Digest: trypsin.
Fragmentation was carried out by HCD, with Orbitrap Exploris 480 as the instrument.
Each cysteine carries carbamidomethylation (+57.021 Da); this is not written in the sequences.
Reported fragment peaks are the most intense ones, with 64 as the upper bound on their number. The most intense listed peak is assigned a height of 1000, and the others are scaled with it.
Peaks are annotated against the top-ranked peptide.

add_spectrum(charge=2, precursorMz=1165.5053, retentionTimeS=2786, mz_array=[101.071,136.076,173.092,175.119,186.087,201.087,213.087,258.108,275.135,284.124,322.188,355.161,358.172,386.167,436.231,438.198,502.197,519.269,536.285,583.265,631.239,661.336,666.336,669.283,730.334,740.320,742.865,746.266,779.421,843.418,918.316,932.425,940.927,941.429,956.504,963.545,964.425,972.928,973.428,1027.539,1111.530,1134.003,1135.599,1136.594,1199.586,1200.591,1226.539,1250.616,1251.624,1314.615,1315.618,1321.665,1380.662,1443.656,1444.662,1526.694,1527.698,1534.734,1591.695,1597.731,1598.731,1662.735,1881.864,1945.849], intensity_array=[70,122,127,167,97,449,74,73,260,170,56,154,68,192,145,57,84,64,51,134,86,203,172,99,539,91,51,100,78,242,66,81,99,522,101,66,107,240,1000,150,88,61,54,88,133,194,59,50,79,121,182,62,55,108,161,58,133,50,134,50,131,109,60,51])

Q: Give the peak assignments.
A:
175.119	y1 +R
322.188	y2 +F
436.231	y3 +N
583.265	y4 +M(+15.99)
730.334	y5 +F
843.418	y6 +I
956.504	y7 +L
1027.539	y8 +A
1199.586	y10 +GD
1314.615	y11 +D
1443.656	y12 +E
972.928	y17++
201.087	b2 +AE
258.108	b3 +G
386.167	b4 +Q
669.283	b7 +PDA
740.320	b8 +A
519.269	y4-CH4SO
666.336	y5-CH4SO
779.421	y6-CH4SO
963.545	y8-CH4SO
1250.616	y11-CH4SO
1526.694	y13-CH4SO
1597.731	y14-CH4SO
940.927	y17-CH4SO++
173.092	a2
358.172	a4
284.124	internal-PDA
355.161	internal-PDAA
502.197	internal-PDAAM(+15.99)
631.239	internal-PDAAM(+15.99)E
101.071	immonium Q
1200.591	y10 M+1
1315.618	y11 M+1
1444.662	y12 M+1

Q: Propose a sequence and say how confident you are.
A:
  AEGQPDAAM(+15.99)EDGDALIFM(+15.99)NFR (prob. 0.99)

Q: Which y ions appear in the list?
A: y1, y2, y3, y4, y5, y6, y7, y8, y10, y11, y12 and y17.

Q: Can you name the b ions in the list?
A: b2, b3, b4, b7 and b8.

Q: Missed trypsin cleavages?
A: None present.

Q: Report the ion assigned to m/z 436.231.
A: m/z 436.231, ion y3, the last 3 residues (NFR), charge 1+.